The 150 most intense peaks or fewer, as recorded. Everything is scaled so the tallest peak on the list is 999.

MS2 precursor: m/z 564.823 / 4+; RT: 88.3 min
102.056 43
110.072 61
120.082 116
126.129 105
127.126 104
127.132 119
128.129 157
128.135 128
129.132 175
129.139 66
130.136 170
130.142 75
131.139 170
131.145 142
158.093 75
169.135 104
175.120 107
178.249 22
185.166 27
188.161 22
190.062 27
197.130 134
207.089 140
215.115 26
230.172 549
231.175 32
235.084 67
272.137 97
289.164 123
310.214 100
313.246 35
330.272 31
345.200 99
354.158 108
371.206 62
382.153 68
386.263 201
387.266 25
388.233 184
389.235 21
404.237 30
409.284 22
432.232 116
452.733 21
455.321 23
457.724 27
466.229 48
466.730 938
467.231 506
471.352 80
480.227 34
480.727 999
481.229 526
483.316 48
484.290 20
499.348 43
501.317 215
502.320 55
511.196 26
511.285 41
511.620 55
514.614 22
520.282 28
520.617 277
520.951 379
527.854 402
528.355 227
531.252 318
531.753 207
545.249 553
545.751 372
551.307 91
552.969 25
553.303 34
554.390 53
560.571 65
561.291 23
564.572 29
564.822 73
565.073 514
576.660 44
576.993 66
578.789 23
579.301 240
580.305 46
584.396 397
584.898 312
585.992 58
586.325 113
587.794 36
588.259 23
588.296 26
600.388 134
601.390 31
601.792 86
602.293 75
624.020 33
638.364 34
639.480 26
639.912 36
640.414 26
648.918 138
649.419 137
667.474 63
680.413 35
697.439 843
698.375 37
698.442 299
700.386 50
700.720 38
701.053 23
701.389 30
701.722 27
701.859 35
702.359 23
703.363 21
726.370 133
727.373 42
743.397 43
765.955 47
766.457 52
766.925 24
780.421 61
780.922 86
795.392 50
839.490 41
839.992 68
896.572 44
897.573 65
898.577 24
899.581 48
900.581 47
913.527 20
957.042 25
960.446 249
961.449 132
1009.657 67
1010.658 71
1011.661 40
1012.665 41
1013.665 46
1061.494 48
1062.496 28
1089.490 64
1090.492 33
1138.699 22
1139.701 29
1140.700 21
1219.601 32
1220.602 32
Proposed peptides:
1. [+229.1629]-DSFFN[-17.0265]HEIK[+229.1629]PVIVGGR: 0.75
Annotation:
Imm-E	102.056
Imm-H	110.072
Imm-F	120.082
tag reporter	126.129
tag reporter	127.126
tag reporter	127.132
tag reporter	128.129
tag reporter	128.135
tag reporter	129.132
tag reporter	129.139
tag reporter	130.136
tag reporter	130.142
tag reporter	131.139
tag reporter	131.145
y1-NH3	158.093
PV-CO internal	169.135
y1	175.120
PV internal	197.130
N[-17.0265]H-CO internal	207.089
y2-NH3	215.115
tag ion	230.172
tag ion iso1	231.175
N[-17.0265]H internal	235.084
y3-NH3	272.137
y3	289.164
PVI internal	310.214
b1	345.200
y4-NH3	371.206
FN[-17.0265]H internal	382.153
y4	388.233
y4 iso1	389.235
a2	404.237
PVIV internal	409.284
b2	432.232
K[+229.1629]P internal	455.321
IK[+229.1629] internal	471.352
b6++	480.727
b6++ iso1	481.229
y5-NH3	484.290
y5	501.317
y5 iso1	502.320
FN[-17.0265]HE internal	511.196
b9+++	520.617
b9+++ iso1	520.951
y8++	527.854
y8++ iso1	528.355
b7++	545.249
b7++ iso1	545.751
a3	551.307
b10+++	552.969
b10+++ iso1	553.303
K[+229.1629]PV internal	554.390
precursor-NH3++++	560.571
b3-H2O	561.291
precursor++++	564.822
b3	579.301
b3 iso1	580.305
y9++	584.396
y9++ iso1	584.898
b11+++	585.992
b11+++ iso1	586.325
y6	600.388
y6 iso1	601.390
b8++	601.792
b8++ iso1	602.293
y10-H2O++	639.912
y10-H2O++ iso1	640.414
y10++	648.918
y10++ iso1	649.419
IK[+229.1629]PV internal	667.474
y7-NH3	680.413
y7	697.439
a4	698.375
y7 iso1	698.442
b4	726.370
b4 iso1	727.373
y12++	765.955
y12++ iso1	766.457
b9++	780.421
b9++ iso1	780.922
y13++	839.490
y13++ iso1	839.992
b6	960.446
b6 iso1	961.449
a7	1061.494
a7 iso1	1062.496
b7	1089.490
b7 iso1	1090.492

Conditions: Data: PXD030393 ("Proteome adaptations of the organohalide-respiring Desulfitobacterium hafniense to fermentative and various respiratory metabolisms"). Source organism: Desulfitobacterium hafniense DCB-2. Sample details: strain: DCB-2; material: cells; extract: OFF-Gel peptide fraction; fraction: 09. Protein digestion was performed with trypsin. Instrument: Orbitrap Fusion Lumos, HCD.